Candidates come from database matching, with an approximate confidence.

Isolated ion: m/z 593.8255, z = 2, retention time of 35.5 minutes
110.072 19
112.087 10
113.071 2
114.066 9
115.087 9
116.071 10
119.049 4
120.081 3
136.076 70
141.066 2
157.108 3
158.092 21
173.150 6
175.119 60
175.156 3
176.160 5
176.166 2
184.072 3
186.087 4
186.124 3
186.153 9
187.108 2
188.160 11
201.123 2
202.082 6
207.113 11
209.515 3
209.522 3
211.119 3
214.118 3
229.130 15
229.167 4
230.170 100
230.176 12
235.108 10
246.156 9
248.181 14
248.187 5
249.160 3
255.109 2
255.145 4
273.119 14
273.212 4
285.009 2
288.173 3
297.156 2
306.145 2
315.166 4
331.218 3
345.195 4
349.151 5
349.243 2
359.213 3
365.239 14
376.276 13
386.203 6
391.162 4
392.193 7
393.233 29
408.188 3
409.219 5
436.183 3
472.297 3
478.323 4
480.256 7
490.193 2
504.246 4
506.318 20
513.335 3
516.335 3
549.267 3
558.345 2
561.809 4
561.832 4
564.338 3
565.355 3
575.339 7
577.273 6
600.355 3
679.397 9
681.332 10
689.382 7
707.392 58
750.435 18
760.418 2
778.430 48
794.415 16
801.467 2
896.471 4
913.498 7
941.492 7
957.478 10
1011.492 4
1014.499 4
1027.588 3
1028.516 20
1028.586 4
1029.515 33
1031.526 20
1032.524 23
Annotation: y1 +R at 175.119, y2 +A at 246.156, y3 +Y at 409.219, y4 +A at 480.256, y6 +SN at 681.332, y7 +L at 794.415, b1 +(+229.16)-Y at 393.233, b2 +L at 506.318, b4 +SN at 707.392, b5 +A at 778.430, b6 +Y at 941.492, y1-H2O at 157.108, y1-NH3 at 158.092, y2-NH3 at 229.130, y3-NH3 at 392.193, y5-NH3 at 577.273, b3-H2O at 575.339, b4-H2O at 689.382, b5-H2O at 760.418, a1 at 365.239, a2 at 478.323, a3 at 565.355, a4 at 679.397, a5 at 750.435, a6 at 913.498, internal-SN-H2O at 184.072, internal-NA at 186.087, internal-LS at 201.123, internal-SN at 202.082, internal-AY-CO at 207.113, internal-AY at 235.108, internal-SNA-H2O at 255.109, internal-SNA at 273.119, internal-LSN-H2O at 297.156, internal-AYA at 306.145, internal-LSN at 315.166, internal-NAY at 349.151, internal-LSNA at 386.203, internal-SNAY at 436.183, imm R-NH3 at 112.087, imm Y at 136.076, intact tag at 230.170
Proposed sequence: (+229.16)-YLSNAYAR
ID confidence: almost certain
Close rivals: none in contention
Modifications: a TMT 6/10/11-plex tag on the N-terminus
Theoretical neutral mass: 1185.6345 Da
Precursor error: +1.6 ppm
Explained intensity: 65%
Backbone bonds with an ion: 6 of 7
From protein: Chloride intracellular channel protein 1 (CLIC1, O00299)
Species: Homo sapiens
Measured neutral mass: 1185.636 Da
Order taken from the database: S3-N4

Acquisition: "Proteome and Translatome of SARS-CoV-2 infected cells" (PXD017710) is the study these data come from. The sample material stems from Homo sapiens. Sample conditions: run type: fraction series; material: cells; fraction: 5. Digested with trypsin. These are HCD spectra acquired on Q Exactive HF.